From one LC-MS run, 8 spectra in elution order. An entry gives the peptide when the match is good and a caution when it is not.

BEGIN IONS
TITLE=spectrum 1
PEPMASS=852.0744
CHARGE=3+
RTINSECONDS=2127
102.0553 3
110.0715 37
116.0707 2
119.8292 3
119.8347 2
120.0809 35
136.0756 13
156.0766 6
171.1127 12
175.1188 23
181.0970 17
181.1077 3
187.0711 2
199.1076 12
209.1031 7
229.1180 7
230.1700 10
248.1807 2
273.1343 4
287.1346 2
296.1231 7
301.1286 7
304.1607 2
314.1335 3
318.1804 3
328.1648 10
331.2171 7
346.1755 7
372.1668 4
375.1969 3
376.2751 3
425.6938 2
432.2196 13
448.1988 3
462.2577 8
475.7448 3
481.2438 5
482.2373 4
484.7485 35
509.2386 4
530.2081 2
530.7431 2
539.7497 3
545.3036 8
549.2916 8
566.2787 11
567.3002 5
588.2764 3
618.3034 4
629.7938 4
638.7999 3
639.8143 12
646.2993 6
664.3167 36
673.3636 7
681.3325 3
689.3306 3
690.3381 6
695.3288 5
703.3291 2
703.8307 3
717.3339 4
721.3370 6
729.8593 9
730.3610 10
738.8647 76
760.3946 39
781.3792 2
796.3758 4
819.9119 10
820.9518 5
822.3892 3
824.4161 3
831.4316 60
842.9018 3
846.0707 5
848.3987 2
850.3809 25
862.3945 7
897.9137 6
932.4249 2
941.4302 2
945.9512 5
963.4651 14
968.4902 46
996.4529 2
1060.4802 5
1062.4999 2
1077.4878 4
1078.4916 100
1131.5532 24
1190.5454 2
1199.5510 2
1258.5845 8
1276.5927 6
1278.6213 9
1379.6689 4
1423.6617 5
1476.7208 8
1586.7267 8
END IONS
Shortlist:
1. [TMT6plex]-TMSN[Deamidated]GELDPTFYHASQLGAER, high, 99%
Mods: a TMT 6/10/11-plex tag on the N-terminus and deamidation on N4; Protein: C4-dicarboxylate ABC transporter substrate-binding protein (DQK91_02430, A0A6P1ZLW4)
Peak labels:
m/z 102.0553: imm. E
m/z 110.0715: imm. H
m/z 120.0809: imm. F
m/z 136.0756: imm. Y
m/z 171.1127: internal LG
m/z 175.1188: y1
m/z 181.0970: internal PT-18
m/z 181.1077: internal HA-28
m/z 187.0711: internal GE
m/z 199.1076: internal PT
m/z 209.1031: internal HA
m/z 229.1180: internal LD
m/z 230.1700: tag ion
m/z 273.1343: internal YH-28
m/z 287.1346: y2-17
m/z 296.1231: internal DPT-18
m/z 301.1286: internal YH
m/z 304.1607: y2
m/z 314.1335: internal DPT
m/z 328.1648: internal PTF-18
m/z 331.2171: b1
m/z 346.1755: internal PTF
m/z 372.1668: internal YHA
m/z 375.1969: y3
m/z 432.2196: y4
m/z 448.1988: internal FYH
m/z 462.2577: b2
m/z 475.7448: y9-18^2+
m/z 484.7485: y9^2+
m/z 509.2386: internal PTFY
m/z 545.3036: y5
m/z 549.2916: b3
m/z 566.2787: y10^2+
m/z 639.8143: y11^2+
m/z 646.2993: internal PTFYH
m/z 664.3167: b4
m/z 673.3636: y6
m/z 681.3325: y12-18^2+
m/z 690.3381: y12^2+
m/z 703.3291: b5-18
m/z 717.3339: internal PTFYHA
m/z 721.3370: b5
m/z 729.8593: y13-18^2+
m/z 730.3610: y13-18^2+ 13C
m/z 738.8647: y13^2+
m/z 760.3946: y7
m/z 796.3758: y14^2+
m/z 822.3892: a6
m/z 831.4316: y8
m/z 846.0707: parent-18^3+
m/z 850.3809: b6
m/z 862.3945: b13^2+
m/z 897.9137: b14^2+
m/z 932.4249: b15-18^2+
m/z 941.4302: b15^2+
m/z 945.9512: y17^2+
m/z 963.4651: b7
m/z 968.4902: y9
m/z 996.4529: b16-18^2+
m/z 1060.4802: b8-18
m/z 1078.4916: b8
m/z 1131.5532: y10
m/z 1190.5454: b20^2+
m/z 1258.5845: b10-18
m/z 1276.5927: b10
m/z 1278.6213: y11
m/z 1379.6689: y12
m/z 1423.6617: b11
m/z 1476.7208: y13
m/z 1586.7267: b12

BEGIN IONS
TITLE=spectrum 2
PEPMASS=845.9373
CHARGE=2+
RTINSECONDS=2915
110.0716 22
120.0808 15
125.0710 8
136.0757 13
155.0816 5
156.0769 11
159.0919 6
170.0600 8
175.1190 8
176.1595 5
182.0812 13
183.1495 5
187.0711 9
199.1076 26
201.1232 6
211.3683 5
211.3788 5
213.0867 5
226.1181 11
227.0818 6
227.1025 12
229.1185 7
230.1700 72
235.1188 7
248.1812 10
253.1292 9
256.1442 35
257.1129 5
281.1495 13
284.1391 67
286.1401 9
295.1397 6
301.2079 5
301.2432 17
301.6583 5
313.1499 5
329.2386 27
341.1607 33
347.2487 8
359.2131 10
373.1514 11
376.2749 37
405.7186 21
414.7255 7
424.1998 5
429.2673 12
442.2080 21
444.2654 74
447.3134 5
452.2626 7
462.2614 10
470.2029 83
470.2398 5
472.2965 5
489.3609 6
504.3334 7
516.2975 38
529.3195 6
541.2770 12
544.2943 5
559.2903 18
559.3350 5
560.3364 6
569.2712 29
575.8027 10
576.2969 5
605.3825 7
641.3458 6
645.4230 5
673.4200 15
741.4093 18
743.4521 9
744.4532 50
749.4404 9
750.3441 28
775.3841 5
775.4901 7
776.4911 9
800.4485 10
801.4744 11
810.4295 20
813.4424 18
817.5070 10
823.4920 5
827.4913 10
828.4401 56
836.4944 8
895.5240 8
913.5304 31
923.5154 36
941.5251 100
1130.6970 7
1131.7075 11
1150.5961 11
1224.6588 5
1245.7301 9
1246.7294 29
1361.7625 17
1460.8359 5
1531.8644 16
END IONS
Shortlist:
1. [TMT6plex]-AGASPQSLPWGEVY, high, 99%
Mods: a TMT 6/10/11-plex tag on the N-terminus; Protein: ABC transporter substrate-binding protein (DQK91_16210, A0A6P1ZEA1)
Peak labels:
m/z 136.0757: imm. Y
m/z 159.0919: imm. W
m/z 182.0812: y1
m/z 230.1700: tag ion
m/z 281.1495: y2
m/z 286.1401: internal GEV
m/z 295.1397: internal SPQ-18
m/z 301.2079: b1
m/z 313.1499: internal SPQ
m/z 341.1607: internal PWG
m/z 373.1514: internal WGE
m/z 429.2673: b3
m/z 470.2029: internal PWGE
m/z 516.2975: b4
m/z 569.2712: internal PWGEV
m/z 741.4093: b6
m/z 750.3441: y6
m/z 800.4485: a7
m/z 810.4295: b7-18
m/z 828.4401: b7
m/z 913.5304: a8
m/z 923.5154: b8-18
m/z 941.5251: b8
m/z 1224.6588: b10

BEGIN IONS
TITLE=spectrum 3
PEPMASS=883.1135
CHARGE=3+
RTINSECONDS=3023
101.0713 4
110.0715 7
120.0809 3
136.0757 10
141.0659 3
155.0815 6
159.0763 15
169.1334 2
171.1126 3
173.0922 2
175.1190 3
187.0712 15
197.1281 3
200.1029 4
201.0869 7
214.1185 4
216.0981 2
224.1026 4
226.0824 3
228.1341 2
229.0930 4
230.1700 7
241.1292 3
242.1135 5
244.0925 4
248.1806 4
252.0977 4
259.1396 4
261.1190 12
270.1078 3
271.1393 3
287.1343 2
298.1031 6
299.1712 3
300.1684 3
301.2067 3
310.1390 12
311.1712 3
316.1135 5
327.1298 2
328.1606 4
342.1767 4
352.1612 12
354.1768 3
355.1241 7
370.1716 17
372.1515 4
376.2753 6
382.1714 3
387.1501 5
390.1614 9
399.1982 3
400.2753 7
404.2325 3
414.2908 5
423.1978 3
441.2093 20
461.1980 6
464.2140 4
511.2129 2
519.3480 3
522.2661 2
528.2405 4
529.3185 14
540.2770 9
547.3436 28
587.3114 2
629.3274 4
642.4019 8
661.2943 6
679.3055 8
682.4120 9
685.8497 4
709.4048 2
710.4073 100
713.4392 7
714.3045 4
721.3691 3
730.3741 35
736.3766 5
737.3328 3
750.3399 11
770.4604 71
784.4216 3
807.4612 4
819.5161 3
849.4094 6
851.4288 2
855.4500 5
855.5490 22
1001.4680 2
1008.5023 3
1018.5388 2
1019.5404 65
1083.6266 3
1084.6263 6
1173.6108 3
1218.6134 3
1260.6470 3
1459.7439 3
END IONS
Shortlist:
1. [TMT6plex]-GLFYPPDPGSQAVSTLGGNVAENAG, fairly high, 90%
Mods: a TMT 6/10/11-plex tag on the N-terminus; Protein: FAD-binding protein (DQK91_10490, A0A6P1ZFW2)
Peak labels:
m/z 101.0713: imm. Q
m/z 120.0809: imm. F
m/z 136.0757: imm. Y
m/z 224.1026: internal PGS-18
m/z 228.1341: internal LGG
m/z 229.0930: internal GGN
m/z 230.1700: tag ion
m/z 242.1135: internal PGS
m/z 244.0925: y3-17
m/z 261.1190: y3
m/z 270.1078: internal DPG
m/z 271.1393: internal GNV
m/z 287.1343: internal SQA
m/z 299.1712: internal QAV
m/z 310.1390: internal PPD
m/z 328.1606: internal GGNV
m/z 342.1767: internal LGGN
m/z 370.1716: internal PGSQ
m/z 372.1515: y4-18
m/z 390.1614: y4
m/z 400.2753: b2
m/z 441.2093: internal PGSQA
m/z 461.1980: y5
m/z 464.2140: internal PPDPG
m/z 519.3480: a3
m/z 540.2770: internal PGSQAV
m/z 547.3436: b3
m/z 682.4120: a4
m/z 710.4073: b4
m/z 714.3045: y8-17
m/z 807.4612: b5
m/z 1019.5404: b7
m/z 1173.6108: b9
m/z 1260.6470: b10
m/z 1459.7439: b12

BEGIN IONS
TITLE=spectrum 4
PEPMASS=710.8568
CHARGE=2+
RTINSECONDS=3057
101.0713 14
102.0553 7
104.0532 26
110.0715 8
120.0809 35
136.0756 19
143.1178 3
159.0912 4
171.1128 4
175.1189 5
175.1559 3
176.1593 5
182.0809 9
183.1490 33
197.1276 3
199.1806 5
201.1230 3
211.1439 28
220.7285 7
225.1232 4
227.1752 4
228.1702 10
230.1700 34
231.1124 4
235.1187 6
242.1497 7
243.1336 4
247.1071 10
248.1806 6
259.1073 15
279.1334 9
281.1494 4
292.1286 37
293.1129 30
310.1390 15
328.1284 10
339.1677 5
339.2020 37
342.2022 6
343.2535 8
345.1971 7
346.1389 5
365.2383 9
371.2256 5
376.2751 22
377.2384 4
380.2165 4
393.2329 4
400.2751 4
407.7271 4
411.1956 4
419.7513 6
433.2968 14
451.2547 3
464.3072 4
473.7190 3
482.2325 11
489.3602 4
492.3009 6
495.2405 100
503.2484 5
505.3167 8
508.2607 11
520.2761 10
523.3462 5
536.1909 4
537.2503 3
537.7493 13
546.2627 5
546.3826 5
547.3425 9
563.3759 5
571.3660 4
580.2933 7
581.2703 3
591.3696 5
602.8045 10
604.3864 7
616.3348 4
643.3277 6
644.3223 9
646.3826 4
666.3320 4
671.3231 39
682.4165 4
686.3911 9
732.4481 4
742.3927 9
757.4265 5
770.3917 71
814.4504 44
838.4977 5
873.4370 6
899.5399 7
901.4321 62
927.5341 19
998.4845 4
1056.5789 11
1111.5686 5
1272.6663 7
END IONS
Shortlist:
1. [TMT6plex]-DYYVMPLQY, high, 99%
Mods: a TMT 6/10/11-plex tag on the N-terminus
Peak labels:
m/z 101.0713: imm. Q
m/z 104.0532: imm. M
m/z 136.0756: imm. Y
m/z 182.0809: y1
m/z 230.1700: tag ion
m/z 292.1286: y2-18
m/z 293.1129: y2-17
m/z 310.1390: y2
m/z 339.2020: internal PLQ
m/z 345.1971: b1
m/z 503.2484: y4-17
m/z 508.2607: b2
m/z 520.2761: y4
m/z 643.3277: a3
m/z 671.3231: b3
m/z 742.3927: a4
m/z 770.3917: b4
m/z 873.4370: a5
m/z 901.4321: b5
m/z 998.4845: b6
m/z 1111.5686: b7

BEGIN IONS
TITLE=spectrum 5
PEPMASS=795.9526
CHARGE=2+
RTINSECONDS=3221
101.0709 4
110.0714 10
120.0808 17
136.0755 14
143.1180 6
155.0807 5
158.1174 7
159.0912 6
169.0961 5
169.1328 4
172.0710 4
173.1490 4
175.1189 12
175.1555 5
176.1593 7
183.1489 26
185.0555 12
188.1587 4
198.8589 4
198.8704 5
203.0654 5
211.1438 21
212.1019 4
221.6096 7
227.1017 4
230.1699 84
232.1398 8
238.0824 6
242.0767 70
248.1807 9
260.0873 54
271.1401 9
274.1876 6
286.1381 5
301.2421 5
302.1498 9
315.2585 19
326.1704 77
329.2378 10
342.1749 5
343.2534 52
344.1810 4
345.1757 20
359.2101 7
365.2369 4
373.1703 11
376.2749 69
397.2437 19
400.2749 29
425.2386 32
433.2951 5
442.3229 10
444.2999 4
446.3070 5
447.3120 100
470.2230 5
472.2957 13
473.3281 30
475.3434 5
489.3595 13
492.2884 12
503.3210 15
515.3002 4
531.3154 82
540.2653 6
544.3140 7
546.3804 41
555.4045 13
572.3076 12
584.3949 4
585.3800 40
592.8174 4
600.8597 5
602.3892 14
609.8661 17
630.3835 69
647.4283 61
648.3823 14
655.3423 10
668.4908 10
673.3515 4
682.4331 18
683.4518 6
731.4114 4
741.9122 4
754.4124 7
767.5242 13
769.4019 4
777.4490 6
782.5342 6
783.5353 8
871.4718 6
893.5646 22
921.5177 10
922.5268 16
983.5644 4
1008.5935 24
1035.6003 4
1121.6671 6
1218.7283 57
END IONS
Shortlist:
1. DSGLPLDVFTVAK[TMT6plex], high, 99%
Mods: a TMT 6/10/11-plex tag on K13; Protein: Universal stress protein (DQK91_10555, A0A6P1ZHB9)
Peak labels:
m/z 120.0808: imm. F
m/z 185.0555: b2-18
m/z 203.0654: b2
m/z 230.1699: tag ion
m/z 242.0767: b3-18
m/z 260.0873: b3
m/z 326.1704: internal PLD
m/z 345.1757: a4
m/z 373.1703: b4
m/z 376.2749: y1
m/z 425.2386: internal PLDV
m/z 447.3120: y2
m/z 470.2230: b5
m/z 546.3804: y3
m/z 572.3076: internal PLDVF
m/z 600.8597: y9-18^2+
m/z 609.8661: y9^2+
m/z 647.4283: y4
m/z 673.3515: internal PLDVFT
m/z 893.5646: y6
m/z 1008.5935: y7
m/z 1121.6671: y8
m/z 1218.7283: y9

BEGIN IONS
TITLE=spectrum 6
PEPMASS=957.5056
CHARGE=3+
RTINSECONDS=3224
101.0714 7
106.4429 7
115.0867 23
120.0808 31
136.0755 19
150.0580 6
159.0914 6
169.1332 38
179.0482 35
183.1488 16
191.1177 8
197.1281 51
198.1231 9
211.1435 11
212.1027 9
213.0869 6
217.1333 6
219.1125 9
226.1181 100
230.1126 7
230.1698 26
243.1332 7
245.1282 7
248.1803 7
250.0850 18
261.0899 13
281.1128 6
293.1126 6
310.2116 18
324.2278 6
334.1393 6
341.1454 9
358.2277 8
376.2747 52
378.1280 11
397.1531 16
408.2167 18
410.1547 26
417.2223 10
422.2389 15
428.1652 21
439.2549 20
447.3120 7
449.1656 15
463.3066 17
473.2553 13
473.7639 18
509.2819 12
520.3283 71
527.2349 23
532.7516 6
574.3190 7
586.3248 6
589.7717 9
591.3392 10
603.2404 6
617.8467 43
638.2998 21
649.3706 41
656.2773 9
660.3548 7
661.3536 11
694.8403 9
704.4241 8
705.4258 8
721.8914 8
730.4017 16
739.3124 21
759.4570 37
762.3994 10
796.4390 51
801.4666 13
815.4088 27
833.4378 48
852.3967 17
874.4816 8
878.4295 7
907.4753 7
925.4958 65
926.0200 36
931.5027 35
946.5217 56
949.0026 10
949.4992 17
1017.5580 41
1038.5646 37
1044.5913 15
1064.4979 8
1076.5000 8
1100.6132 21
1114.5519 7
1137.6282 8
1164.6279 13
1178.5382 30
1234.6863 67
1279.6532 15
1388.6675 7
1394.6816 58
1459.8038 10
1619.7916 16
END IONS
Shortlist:
1. [TMT6plex]-VNMSTAIAFDDP[Oxidation]QPVIEFEGSK[TMT6plex] isolated at M+1, fairly high, 90%
Mods: a TMT 6/10/11-plex tag on the N-terminus, oxidation on P12 and a TMT 6/10/11-plex tag on K22; Protein: BRCT domain-containing protein (E8L03_08605, A0ABX6NEF4)
Peak labels:
m/z 101.0714: imm. Q
m/z 120.0808: imm. F
m/z 230.1698: tag ion
m/z 310.2116: internal PVI
m/z 334.1393: internal AFD
m/z 376.2747: y1
m/z 378.1280: internal FDD
m/z 439.2549: internal PVIE
m/z 449.1656: internal AFDD
m/z 463.3066: y2
m/z 520.3283: y3
m/z 574.3190: b3
m/z 586.3248: internal PVIEF
m/z 617.8467: y9^2+
m/z 649.3706: y4
m/z 661.3536: b4
m/z 762.3994: b5
m/z 796.4390: y5
m/z 833.4378: b6
m/z 907.4753: y6-18
m/z 946.5217: b7
m/z 1017.5580: b8
m/z 1038.5646: y7
m/z 1137.6282: y8
m/z 1164.6279: b9
m/z 1234.6863: y9
m/z 1279.6532: b10
m/z 1394.6816: b11

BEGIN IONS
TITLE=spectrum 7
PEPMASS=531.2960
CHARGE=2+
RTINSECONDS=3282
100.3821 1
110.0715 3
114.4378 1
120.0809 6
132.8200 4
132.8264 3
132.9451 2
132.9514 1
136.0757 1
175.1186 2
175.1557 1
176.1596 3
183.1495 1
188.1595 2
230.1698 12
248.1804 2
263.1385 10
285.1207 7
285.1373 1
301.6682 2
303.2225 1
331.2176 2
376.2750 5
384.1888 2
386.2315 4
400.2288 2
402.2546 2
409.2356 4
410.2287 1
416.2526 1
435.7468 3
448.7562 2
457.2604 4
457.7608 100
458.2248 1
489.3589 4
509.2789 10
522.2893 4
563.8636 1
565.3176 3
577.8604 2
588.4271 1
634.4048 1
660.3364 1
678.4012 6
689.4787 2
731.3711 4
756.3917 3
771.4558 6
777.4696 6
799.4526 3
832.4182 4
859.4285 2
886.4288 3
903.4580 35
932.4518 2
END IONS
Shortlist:
1. [TMT6plex]-TAEEARR, low, 45%
Peak labels:
m/z 175.1186: y1
m/z 230.1698: tag ion
m/z 303.2225: a1
m/z 331.2176: b1
m/z 402.2546: b2
m/z 522.2893: parent-18^2+
m/z 660.3364: b4
m/z 731.3711: b5

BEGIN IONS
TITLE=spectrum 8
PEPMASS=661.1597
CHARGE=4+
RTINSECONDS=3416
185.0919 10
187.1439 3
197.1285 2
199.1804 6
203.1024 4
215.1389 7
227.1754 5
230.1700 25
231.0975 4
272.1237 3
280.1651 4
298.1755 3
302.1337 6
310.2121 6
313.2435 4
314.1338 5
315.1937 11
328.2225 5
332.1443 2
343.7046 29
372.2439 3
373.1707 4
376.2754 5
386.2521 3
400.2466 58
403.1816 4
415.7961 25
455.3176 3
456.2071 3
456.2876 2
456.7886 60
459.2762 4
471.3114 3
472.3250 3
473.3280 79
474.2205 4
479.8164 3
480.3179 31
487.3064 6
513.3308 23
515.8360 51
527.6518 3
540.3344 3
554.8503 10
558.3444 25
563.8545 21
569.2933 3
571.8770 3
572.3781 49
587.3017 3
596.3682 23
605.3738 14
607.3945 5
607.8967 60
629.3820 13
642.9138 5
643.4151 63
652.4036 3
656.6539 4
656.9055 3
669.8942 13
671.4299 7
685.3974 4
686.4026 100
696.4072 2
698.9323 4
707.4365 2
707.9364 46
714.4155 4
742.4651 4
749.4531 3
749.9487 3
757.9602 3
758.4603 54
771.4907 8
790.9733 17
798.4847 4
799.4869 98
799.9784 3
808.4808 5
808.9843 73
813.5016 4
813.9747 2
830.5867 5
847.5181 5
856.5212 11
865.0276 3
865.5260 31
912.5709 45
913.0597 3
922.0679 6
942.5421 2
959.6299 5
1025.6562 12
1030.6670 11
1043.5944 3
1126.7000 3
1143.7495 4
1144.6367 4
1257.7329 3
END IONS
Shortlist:
1. [TMT6plex]-AASVAGLLLTTEAAIAEK[TMT6plex]PK[TMT6plex], high, 99%
Mods: a TMT 6/10/11-plex tag on the N-terminus, a TMT 6/10/11-plex tag on K18 and a TMT 6/10/11-plex tag on K20; Protein: Chaperonin GroEL (groL, A0A6P1ZMB9)
Peak labels:
m/z 185.0919: internal TT-18
m/z 187.1439: internal LT-28
m/z 197.1285: internal LT-18
m/z 199.1804: internal LL-28
m/z 203.1024: internal TT
m/z 215.1389: internal LT
m/z 227.1754: internal LL
m/z 230.1700: tag ion
m/z 231.0975: internal TE
m/z 272.1237: internal EAA
m/z 302.1337: internal TEA
m/z 310.2121: internal LLT-18
m/z 314.1338: internal TTE-18
m/z 328.2225: internal LLT
m/z 332.1443: internal TTE
m/z 372.2439: b2
m/z 373.1707: internal TEAA
m/z 376.2754: y1
m/z 403.1816: internal TTEA
m/z 415.7961: y3^2+
m/z 455.3176: y2-18
m/z 459.2762: b3
m/z 471.3114: y4-18^2+
m/z 473.3280: y2
m/z 480.3179: y4^2+
m/z 487.3064: internal EK[TMT6plex]
m/z 515.8360: y5^2+
m/z 540.3344: b4-18
m/z 558.3444: b4
m/z 572.3781: y6^2+
m/z 607.8967: y7^2+
m/z 629.3820: b5
m/z 643.4151: y8^2+
m/z 656.6539: parent-18^4+
m/z 656.9055: parent-17^4+
m/z 671.4299: internal IAEK[TMT6plex]
m/z 686.4026: b6
m/z 698.9323: y9-18^2+
m/z 707.9364: y9^2+
m/z 749.4531: y10-18^2+
m/z 749.9487: y10-17^2+
m/z 758.4603: y10^2+
m/z 771.4907: a7
m/z 799.4869: b7
m/z 799.9784: y11-18^2+
m/z 808.9843: y11^2+
m/z 830.5867: y3
m/z 856.5212: y12-18^2+
m/z 865.5260: y12^2+
m/z 912.5709: b8
m/z 913.0597: y13-18^2+
m/z 922.0679: y13^2+
m/z 959.6299: y4
m/z 1025.6562: b9
m/z 1030.6670: y5
m/z 1126.7000: b10
m/z 1143.7495: y6

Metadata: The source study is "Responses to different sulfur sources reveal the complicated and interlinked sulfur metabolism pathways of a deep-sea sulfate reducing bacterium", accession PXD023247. Sample: Oceanidesulfovibrio marinus. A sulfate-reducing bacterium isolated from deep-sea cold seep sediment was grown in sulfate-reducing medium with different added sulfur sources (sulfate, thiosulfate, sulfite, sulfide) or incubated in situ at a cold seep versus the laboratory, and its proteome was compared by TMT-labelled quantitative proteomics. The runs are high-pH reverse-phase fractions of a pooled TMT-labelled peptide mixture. Conditions of this sample: run type: fraction series; strain: CS1; material: cells. Peptides were produced with trypsin as the protease. The measurements used Q Exactive Plus as the mass spectrometer and HCD for fragmentation.